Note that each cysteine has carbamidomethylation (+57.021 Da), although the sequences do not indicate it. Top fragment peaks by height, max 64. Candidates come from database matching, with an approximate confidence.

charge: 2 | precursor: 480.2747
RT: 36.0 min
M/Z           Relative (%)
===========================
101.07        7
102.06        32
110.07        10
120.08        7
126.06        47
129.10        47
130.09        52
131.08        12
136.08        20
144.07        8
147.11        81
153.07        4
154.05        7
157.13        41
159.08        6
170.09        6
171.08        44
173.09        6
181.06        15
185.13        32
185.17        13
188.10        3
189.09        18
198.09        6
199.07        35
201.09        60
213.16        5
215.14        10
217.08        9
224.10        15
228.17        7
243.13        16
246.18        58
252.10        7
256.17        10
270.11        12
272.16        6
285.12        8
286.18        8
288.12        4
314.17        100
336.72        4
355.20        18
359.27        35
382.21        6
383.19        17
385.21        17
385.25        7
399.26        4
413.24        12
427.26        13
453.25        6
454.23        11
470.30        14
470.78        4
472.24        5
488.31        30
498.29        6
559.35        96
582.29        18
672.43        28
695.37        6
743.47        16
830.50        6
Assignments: 147.11 = y1 +K, 246.18 = y2 +V, 359.27 = y3 +L, 488.31 = y4 +E, 559.35 = y5 +A, 672.43 = y6 +L, 336.72 = y6++, 743.47 = y7 +A, 830.50 = y8 +S, 217.08 = b2 +Q(deam)S, 288.12 = b3 +A, 472.24 = b5 +LA, 129.10 = y1-H2O, 130.09 = y1-NH3, 228.17 = y2-H2O, 470.30 = y4-H2O, 199.07 = b2-H2O, 270.11 = b3-H2O, 383.19 = b4-H2O, 454.23 = b5-H2O, 102.06 = a1, 189.09 = a2, 131.08 = int. SA-CO, 157.13 = int. AL-CO, 159.08 = int. SA, 173.09 = int. AE-CO, 185.13 = int. AL, 185.17 = int. LV-CO, 201.09 = int. AE, 213.16 = int. LV, 215.14 = int. EL-CO, 243.13 = int. EL, 256.17 = int. ALA, 272.16 = int. SAL, 314.17 = int. LAE, 385.21 = int. ALAE, 413.24 = int. AELV, 427.26 = int. LAEL
Best match: Q(deam)SALAELVK - 0.98
Modified residues: deamidation on Q1 | Calculated mass: 958.5335 Da | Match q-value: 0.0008 | Precursor neutral mass: 958.535 Da

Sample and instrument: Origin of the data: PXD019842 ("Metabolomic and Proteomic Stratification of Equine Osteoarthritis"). The sample material stems from Equus caballus. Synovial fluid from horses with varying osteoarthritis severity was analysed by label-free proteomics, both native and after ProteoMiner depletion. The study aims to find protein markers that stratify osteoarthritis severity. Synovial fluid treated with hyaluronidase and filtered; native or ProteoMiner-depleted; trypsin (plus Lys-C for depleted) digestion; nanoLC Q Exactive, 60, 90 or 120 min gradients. Sample details: material: synovial fluid; extract: native (no depletion). Peptides were produced with trypsin as the protease. Which instrument? Q Exactive.